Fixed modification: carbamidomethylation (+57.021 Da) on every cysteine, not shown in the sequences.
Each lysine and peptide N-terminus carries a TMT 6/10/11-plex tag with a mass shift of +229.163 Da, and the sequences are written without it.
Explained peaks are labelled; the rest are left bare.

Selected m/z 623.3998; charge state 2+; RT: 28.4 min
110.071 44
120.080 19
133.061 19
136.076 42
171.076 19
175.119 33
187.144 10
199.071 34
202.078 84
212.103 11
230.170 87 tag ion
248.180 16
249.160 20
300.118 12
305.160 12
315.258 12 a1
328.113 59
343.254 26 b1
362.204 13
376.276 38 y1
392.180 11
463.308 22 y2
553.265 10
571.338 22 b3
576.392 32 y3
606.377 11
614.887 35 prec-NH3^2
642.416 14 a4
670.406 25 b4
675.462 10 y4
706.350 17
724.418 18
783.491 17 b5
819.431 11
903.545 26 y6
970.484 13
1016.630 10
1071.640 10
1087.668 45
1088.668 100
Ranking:
1. LNNVLSK (0.65)
2. LNNVISK (0.30)

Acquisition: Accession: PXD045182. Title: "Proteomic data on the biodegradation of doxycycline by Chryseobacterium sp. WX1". Derived from Chryseobacterium sp. P567. Sample conditions: strain: WX1; material: cells; time: 24 h; medium: doxycycline degradation medium. Digestion: trypsin. Acquired on Orbitrap Exploris 480 with HCD.